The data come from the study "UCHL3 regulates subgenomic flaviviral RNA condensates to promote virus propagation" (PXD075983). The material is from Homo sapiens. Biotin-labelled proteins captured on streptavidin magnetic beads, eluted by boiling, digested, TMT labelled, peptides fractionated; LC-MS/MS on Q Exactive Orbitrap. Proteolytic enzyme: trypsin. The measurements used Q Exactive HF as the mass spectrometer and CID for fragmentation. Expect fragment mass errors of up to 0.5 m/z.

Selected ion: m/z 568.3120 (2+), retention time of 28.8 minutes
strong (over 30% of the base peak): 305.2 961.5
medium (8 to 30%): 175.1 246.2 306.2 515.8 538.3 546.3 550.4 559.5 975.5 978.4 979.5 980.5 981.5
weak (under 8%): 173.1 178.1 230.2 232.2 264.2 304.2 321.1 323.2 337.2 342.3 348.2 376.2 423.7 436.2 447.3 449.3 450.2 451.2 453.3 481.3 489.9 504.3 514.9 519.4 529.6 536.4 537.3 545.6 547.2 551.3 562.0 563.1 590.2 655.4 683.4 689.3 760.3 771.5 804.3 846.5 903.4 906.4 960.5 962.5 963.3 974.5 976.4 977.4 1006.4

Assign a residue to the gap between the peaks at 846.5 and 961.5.
The separation is 115.0, consistent with aspartate (D) at residue mass 115.0.

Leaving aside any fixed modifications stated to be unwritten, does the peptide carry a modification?
Yes, this peptide carries a TMTpro tag on the N-terminus.

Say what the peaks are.
ion	m/z
y1	175.1
b4++	342.3
b1	376.2
b2	447.3
b6++	481.3
b3	546.3
b3 iso1	547.2
precursor-H2O++	559.5
y4	590.2
b4	683.4
y6	760.3
b5	846.5
b6	961.5
b6 iso1	962.5

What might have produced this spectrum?
(+304.21)-AAVHYDR
Confidence in the match: confident

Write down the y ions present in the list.
y1, y4 and y6.

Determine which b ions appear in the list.
b1, b2, b3, b4, b5 and b6.

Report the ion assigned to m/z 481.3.
The peak at m/z 481.3 belongs to b6++, i.e. the first 6 residues (AAVHYD), charge 2+.